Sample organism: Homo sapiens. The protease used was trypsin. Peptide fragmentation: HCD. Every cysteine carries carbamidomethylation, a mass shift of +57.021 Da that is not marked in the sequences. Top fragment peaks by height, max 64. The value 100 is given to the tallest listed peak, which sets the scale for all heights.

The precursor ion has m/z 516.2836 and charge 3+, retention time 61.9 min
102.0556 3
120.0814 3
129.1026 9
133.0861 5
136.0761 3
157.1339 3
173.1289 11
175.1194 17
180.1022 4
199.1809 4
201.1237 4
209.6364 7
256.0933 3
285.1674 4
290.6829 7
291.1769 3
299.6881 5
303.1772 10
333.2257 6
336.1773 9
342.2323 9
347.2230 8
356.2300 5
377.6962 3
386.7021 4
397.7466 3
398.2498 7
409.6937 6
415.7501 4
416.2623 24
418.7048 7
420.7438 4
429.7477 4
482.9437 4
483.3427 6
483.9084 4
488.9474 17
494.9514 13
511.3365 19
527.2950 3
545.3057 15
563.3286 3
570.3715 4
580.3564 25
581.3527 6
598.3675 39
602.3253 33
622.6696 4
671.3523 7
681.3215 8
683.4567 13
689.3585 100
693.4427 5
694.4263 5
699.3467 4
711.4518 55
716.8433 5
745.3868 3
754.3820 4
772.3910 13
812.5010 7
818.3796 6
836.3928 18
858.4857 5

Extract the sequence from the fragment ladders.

The 3+ precursor at m/z 516.2836 corresponds to a neutral mass of 1545.829 Da.

Start at 19.018 (water plus a proton) and follow the y series from the C-terminus:
y1 175.1194: +156.1016 = R
y2 303.1772: +128.0578 = Q
y3 416.2623: +113.0851 = L/I
y4 545.3057: +129.0434 = E
y5 602.3253: +57.0196 = G
y6 689.3585: +87.0332 = S
y7 836.3928: +147.0343 = M(+15.99)
MH+ exceeds the last y ion by 710.44, corresponding to a gap, not read here

b ladder from the N-terminus, baseline proton = 1.007:
b2 285.1674: +284.1601 = a gap, perhaps Q + R
b3 398.2498: +113.0824 = L/I
b4 511.3365: +113.0867 = L/I
b5 598.3675: +87.0310 = S
b6 711.4518: +113.0843 = L/I
b7 858.4857: +147.0339 = M(+15.99)

These singly charged ions give only part of the sequence: [284.1601 Da]LLSLM(+15.99)SGELQR. Any L could be I.

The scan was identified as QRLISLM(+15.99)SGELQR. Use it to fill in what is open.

QR accounts for the 284.1601 gap (calc. 284.160).
The whole peptide comes to 1545.830 Da, against 1545.829 measured.

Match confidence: 0.99
Peak annotations: 689.3585: y6; 711.4518: b6; 598.3675: b5; 602.3253: y5; 580.3564: b5-H2O; 416.2623: y3; 511.3365: b4; 836.3928: y7; 175.1194: y1; 545.3057: y4; 494.9514: prec-CH4SO+++; 683.4567: a6; 772.3910: y7-CH4SO; 173.1289: internal IS-CO; 303.1772: y2; 336.1773: y6-H2O++; 347.2230: b6-H2O++; 398.2498: b3; 671.3523: y6-H2O; 290.6829: b5-H2O++; 418.7048: y7++; 818.3796: y7-H2O; 409.6937: y7-H2O++; 483.3427: a4; 693.4427: b6-H2O; 694.4263: b6-NH3; 356.2300: b6++; 299.6881: b5++; 858.4857: b7; 201.1237: internal IS; 285.1674: b2; 429.7477: b7++; 386.7021: y7-CH4SO++; 570.3715: a5; 420.7438: b7-H2O++; 291.1769: b5-NH3++; 102.0556: imm(E); 527.2950: y4-H2O